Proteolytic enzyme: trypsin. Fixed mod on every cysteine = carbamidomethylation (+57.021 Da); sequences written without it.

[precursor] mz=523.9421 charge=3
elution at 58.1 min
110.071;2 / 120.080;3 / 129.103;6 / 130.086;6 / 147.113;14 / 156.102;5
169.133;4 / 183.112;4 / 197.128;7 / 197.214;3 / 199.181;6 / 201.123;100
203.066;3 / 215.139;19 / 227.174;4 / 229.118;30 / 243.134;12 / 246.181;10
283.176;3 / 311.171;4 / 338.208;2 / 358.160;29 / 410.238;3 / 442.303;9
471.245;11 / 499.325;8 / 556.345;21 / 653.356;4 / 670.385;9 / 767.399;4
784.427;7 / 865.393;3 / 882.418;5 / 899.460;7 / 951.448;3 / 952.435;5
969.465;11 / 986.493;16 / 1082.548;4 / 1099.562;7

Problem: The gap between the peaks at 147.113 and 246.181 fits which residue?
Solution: Here the gap is 99.068, a match for valine (V) with its residue mass of 99.068.

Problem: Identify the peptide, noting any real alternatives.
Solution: DIEILSDNNGGPVVK (confidence 99%)

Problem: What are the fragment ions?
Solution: {"y1-H2O": 129.103, "y1-NH3": 130.086, "y1": 147.113, "PV-CO internal": 169.133, "PV internal": 197.128, "IL-CO internal": 199.181, "a2": 201.123, "SD internal": 203.066, "IE-CO internal": 215.139, "IL internal": 227.174, "b2": 229.118, "IE internal": 243.134, "y2": 246.181, "GGPV internal": 311.171, "b3": 358.160, "y4": 442.303, "b4": 471.245, "y5": 499.325, "y6": 556.345, "b6-H2O": 653.356, "y7": 670.385, "y8-NH3": 767.399, "y8": 784.427, "b8-H2O": 882.418, "y9": 899.460, "y10-NH3": 969.465, "y10": 986.493, "y11-NH3": 1082.548, "y11": 1099.562}